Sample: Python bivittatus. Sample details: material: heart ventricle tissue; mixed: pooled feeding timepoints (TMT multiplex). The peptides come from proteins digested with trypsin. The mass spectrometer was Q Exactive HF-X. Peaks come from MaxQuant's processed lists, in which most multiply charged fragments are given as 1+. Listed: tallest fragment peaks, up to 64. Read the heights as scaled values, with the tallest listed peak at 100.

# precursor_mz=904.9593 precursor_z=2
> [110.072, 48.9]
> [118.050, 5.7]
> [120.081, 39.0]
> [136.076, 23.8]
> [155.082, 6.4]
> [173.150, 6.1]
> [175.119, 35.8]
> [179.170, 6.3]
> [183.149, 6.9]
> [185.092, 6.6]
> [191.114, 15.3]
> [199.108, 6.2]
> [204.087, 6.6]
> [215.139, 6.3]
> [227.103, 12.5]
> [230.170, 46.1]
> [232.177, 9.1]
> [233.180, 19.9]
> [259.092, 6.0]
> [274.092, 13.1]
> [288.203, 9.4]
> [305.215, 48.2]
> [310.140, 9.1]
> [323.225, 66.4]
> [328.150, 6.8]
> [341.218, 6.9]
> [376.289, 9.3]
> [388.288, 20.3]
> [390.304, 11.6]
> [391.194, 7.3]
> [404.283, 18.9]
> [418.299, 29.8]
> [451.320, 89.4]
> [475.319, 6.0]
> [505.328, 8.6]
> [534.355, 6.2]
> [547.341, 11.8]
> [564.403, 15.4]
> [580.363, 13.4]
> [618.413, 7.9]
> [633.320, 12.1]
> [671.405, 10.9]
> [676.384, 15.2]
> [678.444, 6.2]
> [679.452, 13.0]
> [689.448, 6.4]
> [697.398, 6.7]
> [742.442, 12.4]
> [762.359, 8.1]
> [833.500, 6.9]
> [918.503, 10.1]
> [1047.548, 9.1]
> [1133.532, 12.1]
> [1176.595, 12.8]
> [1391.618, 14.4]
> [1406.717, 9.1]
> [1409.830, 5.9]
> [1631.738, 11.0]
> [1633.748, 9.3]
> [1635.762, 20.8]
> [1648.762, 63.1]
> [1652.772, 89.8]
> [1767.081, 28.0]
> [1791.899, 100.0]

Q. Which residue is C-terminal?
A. Residue: arginine (R).

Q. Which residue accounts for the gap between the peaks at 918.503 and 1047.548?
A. Difference 129.045, in line with glutamate (E) (residue mass 129.043).

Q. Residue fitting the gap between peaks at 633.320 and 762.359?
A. The gap equals 129.039 and corresponds to glutamate (E), which has a residue mass of 129.043.

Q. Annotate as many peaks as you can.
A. 175.12 is y(1) +R, 391.19 is y(3) +SE, 633.32 is y(5) +IE, 762.36 is y(6) +E, 1133.53 is y(9) +LEE, 1391.62 is y(11) +EE, 418.30 is b(1) +[TMTpro]-I, 547.34 is b(2) +E, 676.38 is b(3) +E, 918.50 is b(5) +LE, 1047.55 is b(6) +E, 1176.60 is b(7) +E, 390.30 is a(1), 305.22 is tag ion

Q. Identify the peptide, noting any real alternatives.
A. [TMTpro]-IEELEEEIESER [99%]

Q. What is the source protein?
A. Myosin-3 (LOC103063479, A0A9F5IP46), residues 1119 to 1130.